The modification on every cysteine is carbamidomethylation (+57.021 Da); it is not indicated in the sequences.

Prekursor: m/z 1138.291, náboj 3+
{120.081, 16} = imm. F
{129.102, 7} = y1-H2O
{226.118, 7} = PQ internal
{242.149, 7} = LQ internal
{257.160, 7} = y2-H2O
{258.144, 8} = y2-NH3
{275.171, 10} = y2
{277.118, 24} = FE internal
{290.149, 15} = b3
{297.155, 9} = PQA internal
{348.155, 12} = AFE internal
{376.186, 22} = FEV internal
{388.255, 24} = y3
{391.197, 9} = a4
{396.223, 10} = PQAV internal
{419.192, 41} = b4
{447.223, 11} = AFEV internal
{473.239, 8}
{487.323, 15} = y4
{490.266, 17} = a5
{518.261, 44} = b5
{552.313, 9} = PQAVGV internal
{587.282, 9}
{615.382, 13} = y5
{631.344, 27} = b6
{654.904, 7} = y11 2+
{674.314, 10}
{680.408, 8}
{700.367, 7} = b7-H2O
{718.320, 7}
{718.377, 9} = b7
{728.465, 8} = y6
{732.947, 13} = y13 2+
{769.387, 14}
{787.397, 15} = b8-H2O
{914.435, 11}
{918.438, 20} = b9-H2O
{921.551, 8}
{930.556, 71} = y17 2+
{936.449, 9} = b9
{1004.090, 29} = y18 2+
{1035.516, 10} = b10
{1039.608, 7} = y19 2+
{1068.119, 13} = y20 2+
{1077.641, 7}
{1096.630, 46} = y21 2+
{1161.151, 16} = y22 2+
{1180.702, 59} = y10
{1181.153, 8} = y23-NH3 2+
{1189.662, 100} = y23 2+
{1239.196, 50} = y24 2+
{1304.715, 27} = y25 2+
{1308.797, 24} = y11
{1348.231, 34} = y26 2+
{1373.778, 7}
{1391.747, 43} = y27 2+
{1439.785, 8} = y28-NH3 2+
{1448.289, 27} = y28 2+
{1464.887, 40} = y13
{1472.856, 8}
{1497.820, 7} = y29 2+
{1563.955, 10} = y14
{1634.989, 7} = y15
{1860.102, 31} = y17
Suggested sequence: AAFEVLSSMVGEGGAFPQAVGVKPQNLLQVLQK
ID confidence: strong
Share of listed intensity explained: 92%
Organism: Homo sapiens
Neutral mass: 3411.851 Da

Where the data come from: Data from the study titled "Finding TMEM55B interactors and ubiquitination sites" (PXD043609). In terms of species, the sample is from Homo sapiens. The sample: strain: U2OS; material: cells; genotype: overexpression of TMEM55B-GFP; extract: GFP immunoprecipitation, gel bands. enzyme=trypsin. The fragmentation method was HCD, and the measurements were made on Orbitrap Fusion Lumos.